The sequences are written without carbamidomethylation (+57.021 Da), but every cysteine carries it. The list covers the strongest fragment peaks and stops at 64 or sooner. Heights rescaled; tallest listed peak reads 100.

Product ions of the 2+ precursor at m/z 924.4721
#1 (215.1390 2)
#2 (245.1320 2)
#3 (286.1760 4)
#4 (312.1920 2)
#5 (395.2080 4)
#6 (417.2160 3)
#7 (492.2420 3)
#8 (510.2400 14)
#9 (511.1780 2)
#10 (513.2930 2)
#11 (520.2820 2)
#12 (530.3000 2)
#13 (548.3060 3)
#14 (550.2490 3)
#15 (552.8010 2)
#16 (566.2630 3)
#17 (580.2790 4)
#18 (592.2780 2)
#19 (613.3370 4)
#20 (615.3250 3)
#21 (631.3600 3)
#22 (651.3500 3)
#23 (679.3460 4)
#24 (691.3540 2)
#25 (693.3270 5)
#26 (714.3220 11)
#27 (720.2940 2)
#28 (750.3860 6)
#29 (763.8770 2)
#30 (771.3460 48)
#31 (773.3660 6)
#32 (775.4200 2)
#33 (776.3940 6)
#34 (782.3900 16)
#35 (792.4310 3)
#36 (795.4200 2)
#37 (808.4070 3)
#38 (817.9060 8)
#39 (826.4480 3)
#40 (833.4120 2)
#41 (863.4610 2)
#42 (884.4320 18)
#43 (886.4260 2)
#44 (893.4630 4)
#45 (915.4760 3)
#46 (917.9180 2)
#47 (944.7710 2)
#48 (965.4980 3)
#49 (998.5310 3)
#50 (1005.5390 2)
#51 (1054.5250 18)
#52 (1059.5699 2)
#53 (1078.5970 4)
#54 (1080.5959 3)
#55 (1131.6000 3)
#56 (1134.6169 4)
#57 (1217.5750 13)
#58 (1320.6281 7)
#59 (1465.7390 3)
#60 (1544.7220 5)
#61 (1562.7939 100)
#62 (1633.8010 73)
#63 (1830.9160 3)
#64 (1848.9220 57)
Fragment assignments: b2 at 215.14, b3 at 286.18, y3 at 395.21, internal APFT at 417.22, y4 at 510.24, b5 at 530.30, internal PFTYG at 566.26, b6-H2O at 613.34, internal PFTYGI at 679.35, y6 at 714.32, y7 at 771.35, y14-NH3++ at 773.37, b7-H2O at 776.39, y15-H2O++ at 808.41, b8-H2O at 833.41, y8 at 884.43, precursor-H2O++ at 915.48, y10 at 1054.53, b10-H2O at 1059.57, b11 at 1134.62, y11 at 1217.58, y13 at 1465.74, y14 at 1562.79, y15 at 1633.80
Likeliest peptide: TIAPFTYGILGGFDYGR - near certain
Modifications: none | Chemical formula: C88H126N20O24 | Error: +2.3 ppm | Intensity explained: 65% | Protein match: Calcineurin-like phosphoesterase (SAMN05444388_102505, A0A1M5JGP1) | Protein positions: 1176-1192 | Order not shown by the fragments: T1-I2, G8-I9, G12-F13, Y15-R17

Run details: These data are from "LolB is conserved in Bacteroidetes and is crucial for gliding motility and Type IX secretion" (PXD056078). Biological source: Flavobacterium johnsoniae. For digestion, trypsin was used. Recorded on timsTOF Pro.